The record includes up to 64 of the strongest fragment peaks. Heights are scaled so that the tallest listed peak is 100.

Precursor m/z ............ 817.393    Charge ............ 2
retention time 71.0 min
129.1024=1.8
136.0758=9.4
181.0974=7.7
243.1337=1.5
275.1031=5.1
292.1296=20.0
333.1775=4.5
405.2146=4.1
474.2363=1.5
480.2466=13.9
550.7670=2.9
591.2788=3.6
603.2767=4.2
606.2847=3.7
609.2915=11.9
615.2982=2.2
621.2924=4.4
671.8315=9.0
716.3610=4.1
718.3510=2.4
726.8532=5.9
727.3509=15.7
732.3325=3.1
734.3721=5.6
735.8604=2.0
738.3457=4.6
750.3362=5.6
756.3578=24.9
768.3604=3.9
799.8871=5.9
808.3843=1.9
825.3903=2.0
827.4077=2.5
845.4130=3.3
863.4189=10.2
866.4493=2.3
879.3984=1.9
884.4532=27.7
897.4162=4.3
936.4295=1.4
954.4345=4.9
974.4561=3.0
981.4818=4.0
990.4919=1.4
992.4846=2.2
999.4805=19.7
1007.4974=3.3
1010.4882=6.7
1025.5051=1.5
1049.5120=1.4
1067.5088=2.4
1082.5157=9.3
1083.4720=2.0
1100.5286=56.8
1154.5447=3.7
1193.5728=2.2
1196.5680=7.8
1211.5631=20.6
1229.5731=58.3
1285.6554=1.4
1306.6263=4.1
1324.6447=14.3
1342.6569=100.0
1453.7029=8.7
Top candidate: YQLETDKFEFGEK (prob. 99%)
Mods: none
Chemical formula: C75H108N16O25
Explained intensity: 79%
From protein: Troponin T, fast skeletal muscle (Tnnt3, Q9QZ47)
Species: Mus musculus
Measured neutral mass: 1632.771 Da
Assignments:
y3: 333.18
y4: 480.25
y5: 609.29
y6: 756.36
y7: 884.45
y8: 999.48
y9: 1100.53
y9^2+: 550.77
y10: 1229.57
y11: 1342.66
y11^2+: 671.83
y12^2+: 735.86
b2: 292.13
b3: 405.21
b6: 750.34
b8: 1025.51
b9: 1154.54
y1-18: 129.10
y5-18: 591.28
y6-18: 738.35
y7-18: 866.45
y9-18: 1082.52
y10-18: 1211.56
y10-18^2+: 606.28
y11-18: 1324.64
y12-18^2+: 726.85
y12-17^2+: 727.35
b2-17: 275.10
parent-18^2+: 808.38
internal LE: 243.13
immonium Y: 136.08

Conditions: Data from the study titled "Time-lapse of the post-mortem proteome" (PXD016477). This one is from Mus musculus. This study follows the proteome of the mouse mandible (dentary) through post-mortem time to see which cellular pathways persist or change after death. Dentaries from adult male mice kept at 21 °C after death were collected at 1, 3, 6, 24, 96, 168 and 720 h post-mortem, with three or four dentaries per time point, and compared by label-free spectral counting. Conditions of this sample: strain: CBB6F1; material: mandible (dentary); genotype: wild type; treatment: post-mortem at 21 °C; time: 24 h post-mortem. The digesting enzyme was trypsin. Mass spectrometer: Q Exactive.